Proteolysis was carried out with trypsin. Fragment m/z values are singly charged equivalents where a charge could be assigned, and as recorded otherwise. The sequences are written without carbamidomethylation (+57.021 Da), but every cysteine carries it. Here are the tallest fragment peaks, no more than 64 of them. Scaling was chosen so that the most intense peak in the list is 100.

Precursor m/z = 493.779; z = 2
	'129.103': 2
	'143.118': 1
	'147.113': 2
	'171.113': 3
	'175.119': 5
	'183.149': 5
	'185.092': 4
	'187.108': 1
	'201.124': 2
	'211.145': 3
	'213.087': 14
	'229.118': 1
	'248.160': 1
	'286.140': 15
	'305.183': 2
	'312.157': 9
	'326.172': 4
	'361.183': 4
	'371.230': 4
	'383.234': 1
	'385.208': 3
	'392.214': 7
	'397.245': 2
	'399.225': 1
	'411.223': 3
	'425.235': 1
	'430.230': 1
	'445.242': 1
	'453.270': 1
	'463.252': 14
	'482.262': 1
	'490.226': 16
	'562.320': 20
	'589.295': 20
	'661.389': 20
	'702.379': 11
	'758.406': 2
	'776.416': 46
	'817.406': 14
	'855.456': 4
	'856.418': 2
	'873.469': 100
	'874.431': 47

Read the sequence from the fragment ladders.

Precursor m/z 493.779, charge 2+, neutral mass 985.543 Da.

y ladder (C-terminus first), start = water + proton (19.018):
y1 147.113: +128.095 = K
y2 248.160: +101.047 = T
y3 305.183: +57.023 = G
y4 392.214: +87.031 = S
y5 463.252: +71.038 = A
y6 562.320: +99.068 = V
y7 661.389: +99.069 = V
y8 776.416: +115.027 = D
y9 873.469: +97.053 = P
The whole peptide (MH+) lies 113.08 above the last y ion, matching L/I

From a start of one proton (1.007), the b ions read from the N-terminal end:
b2 211.145: +210.138 = a gap that fits L/I + P (order open)
b3 326.172: +115.027 = D

For the matched peptide, LPDVVASGTK, the calculated mass is 985.544 Da. The mass differences alone cannot distinguish L from I.

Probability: 99%
Annotation: 147.113: y1+ +K | 248.160: y2+ +T | 305.183: y3+ +G | 392.214: y4+ +S | 463.252: y5+ +A | 562.320: y6+ +V | 661.389: y7+ +V | 776.416: y8+ +D | 873.469: y9+ +P | 211.145: b2+ +LP | 326.172: b3+ +D | 129.103: y1-H2O+ | 445.242: y5-H2O+ | 758.406: y8-H2O+ | 855.456: y9-H2O+ | 183.149: a2+ | 143.118: int(VA-CO) | 171.113: int(VA) | 185.092: int(PD-CO) | 213.087: int(PD) | 312.157: int(PDV) | 385.208: int(DVVA) | 411.223: int(PDVV) | 482.262: int(PDVVA)